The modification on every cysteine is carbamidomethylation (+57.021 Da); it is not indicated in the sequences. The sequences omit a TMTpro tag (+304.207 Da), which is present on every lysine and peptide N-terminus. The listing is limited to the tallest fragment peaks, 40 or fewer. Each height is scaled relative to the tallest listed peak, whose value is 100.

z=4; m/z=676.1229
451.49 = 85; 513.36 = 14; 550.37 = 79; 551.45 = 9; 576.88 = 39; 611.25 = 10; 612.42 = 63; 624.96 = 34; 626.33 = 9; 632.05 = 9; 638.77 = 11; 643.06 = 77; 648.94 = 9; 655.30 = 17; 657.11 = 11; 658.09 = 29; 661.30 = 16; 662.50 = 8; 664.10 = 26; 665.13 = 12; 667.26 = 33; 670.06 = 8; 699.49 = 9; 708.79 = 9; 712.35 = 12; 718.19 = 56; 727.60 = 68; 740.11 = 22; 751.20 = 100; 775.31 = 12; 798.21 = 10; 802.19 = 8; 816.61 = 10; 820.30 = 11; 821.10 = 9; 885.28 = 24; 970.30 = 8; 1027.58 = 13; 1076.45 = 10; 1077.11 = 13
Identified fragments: 451.49: y1 +K | 550.37: y2 +V | 624.96: y8²⁺ | 740.11: y10²⁺ +MV | 775.31: y11²⁺ +A | 612.42: b9²⁺ | 727.60: b11²⁺ +MV | 820.30: b12²⁺ +W | 885.28: b13²⁺ +E | 970.30: b15²⁺ +GL | 1076.45: b17²⁺ +NV | 551.45: y2 iso1
Peptide matches:
  YMNSGPVVAMVWEGLNVVK (probable)
PTMs: only the fixed ones
Elemental formula: C111[13C]14H199N25[15N]4O32S2
Monoisotopic mass: 2700.4628 Da
Precursor mass error: -0.1 ppm
Share of listed intensity explained: 42%
Bond coverage: 8 of 18
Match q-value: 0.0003
Neutral mass: 2700.462 Da
Order not shown by the fragments: Y1-V8, M10-V11, G14-L15, N16-V17

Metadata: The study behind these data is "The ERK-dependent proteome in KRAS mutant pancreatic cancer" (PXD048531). Source organism: Homo sapiens. The study maps ERK-dependent protein and phosphosite changes in KRAS mutant pancreatic cancer cell lines treated with the selective ERK1/2 inhibitor SCH772984 or DMSO for 1 and 24 h. Each cell line forms one TMTpro 16-plex set (quadruplicates per condition and time), fractionated by high-pH reversed phase and analysed for global proteome and Fe-NTA/TiO2-enriched phosphoproteome. Recorded for this sample: material: cultured cells; health: pancreatic ductal adenocarcinoma (KRAS mutant); extract: total peptides (global proteome); multiplexed conditions: SCH772984 1 uM vs vehicle (DMSO), 1 h and 24 h; fraction: 8. Enzymatic digestion was performed using trypsin. Acquisition: CID on Orbitrap Fusion Lumos. Low-resolution MS/MS; allow 0.5 m/z on fragment masses.